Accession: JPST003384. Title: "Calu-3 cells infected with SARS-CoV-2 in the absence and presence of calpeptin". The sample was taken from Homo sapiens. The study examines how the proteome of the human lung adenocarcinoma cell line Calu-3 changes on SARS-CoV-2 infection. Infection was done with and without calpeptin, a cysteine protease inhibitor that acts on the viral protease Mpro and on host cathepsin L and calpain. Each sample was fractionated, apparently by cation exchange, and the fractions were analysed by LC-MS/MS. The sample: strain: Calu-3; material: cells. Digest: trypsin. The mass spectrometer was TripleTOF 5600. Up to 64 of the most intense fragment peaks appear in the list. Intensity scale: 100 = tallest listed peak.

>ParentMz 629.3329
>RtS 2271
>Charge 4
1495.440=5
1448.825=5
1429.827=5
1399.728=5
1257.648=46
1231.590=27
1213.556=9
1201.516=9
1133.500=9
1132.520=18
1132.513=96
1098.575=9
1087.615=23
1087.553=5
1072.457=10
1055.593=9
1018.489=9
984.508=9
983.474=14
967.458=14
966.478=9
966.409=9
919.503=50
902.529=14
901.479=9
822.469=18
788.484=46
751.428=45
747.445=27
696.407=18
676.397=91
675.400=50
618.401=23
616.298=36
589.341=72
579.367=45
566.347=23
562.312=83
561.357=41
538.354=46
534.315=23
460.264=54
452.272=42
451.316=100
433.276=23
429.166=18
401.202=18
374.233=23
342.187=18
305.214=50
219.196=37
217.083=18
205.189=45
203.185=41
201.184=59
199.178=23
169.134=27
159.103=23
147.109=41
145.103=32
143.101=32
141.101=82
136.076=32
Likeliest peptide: (itraq8)-FHPDTDDVPVPAPAGDQK(itraq8) (confidence 99%)
PTMs: an iTRAQ 8-plex tag on the N-terminus and an iTRAQ 8-plex tag on K18 | Elemental formula: C98[13C]14H172N28[15N]2O35 | Mass error: +0.5 ppm | Explained intensity: 35% | Order not shown by the fragments: P3-D7, P9-V10, P11-A12, G15-D16
Peak assignments:
451.316: y1
676.397: y3-H2O
589.341: b2
460.264: y6++
305.214: cleaved tag
919.503: y6
751.428: y4
579.367: y2
452.272: b1
616.298: b8++
1231.590: b8
1087.615: y8
822.469: y5
1132.520: b7
1213.556: b8-H2O